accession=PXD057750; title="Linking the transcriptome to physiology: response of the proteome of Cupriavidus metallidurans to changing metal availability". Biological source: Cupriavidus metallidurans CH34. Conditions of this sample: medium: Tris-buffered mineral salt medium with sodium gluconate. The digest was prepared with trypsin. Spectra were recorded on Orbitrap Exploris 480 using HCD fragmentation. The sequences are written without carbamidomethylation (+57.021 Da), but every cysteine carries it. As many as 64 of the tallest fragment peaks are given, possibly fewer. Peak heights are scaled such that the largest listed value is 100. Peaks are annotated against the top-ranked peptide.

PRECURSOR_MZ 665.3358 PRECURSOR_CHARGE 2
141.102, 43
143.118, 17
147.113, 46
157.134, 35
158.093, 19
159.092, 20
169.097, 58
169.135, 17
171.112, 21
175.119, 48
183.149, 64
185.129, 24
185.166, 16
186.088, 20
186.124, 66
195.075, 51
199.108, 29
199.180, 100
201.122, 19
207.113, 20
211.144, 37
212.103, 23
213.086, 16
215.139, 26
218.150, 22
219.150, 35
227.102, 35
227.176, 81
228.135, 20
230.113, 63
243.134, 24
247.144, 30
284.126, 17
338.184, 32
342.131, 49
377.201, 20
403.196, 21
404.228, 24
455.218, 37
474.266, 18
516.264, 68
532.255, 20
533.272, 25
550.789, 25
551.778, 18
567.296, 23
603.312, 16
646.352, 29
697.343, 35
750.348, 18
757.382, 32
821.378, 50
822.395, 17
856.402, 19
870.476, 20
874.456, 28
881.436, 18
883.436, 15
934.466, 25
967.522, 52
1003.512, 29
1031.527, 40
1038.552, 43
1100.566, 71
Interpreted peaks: y1 +K at 147.113, y2 +A at 218.150, y3 +W at 404.228, y4 +E at 533.272, y5 +I at 646.352, y7 +DI at 874.456, y8 +E at 1003.512, y9 +P at 1100.566, y9 2+ at 550.789, b2 +TQ at 230.113, y2-NH3 at 201.122, b2-H2O at 212.103, b2-NH3 at 213.086, int PED at 342.131, int PEDIIE at 697.343, imm(W) at 159.092
Ranked matches:
1. TQPEDIIEWAK	99%
Formula: C60H92N14O20
Error: -3.1 ppm
Share of listed intensity explained: 25%
Observed mass: 1328.657 Da
Residues whose order the peaks leave open: T1-Q2, D5-I6
Probably co-isolated: LIAPIAM[Oxidation]EEGLR, charge 2, m/z 664.87; its peaks: y1 at 175.119, b2 at 227.176, y4 at 474.266, y5 at 603.312, y6 at 750.348, y7 at 821.378, y8 at 934.466, y9 at 1031.527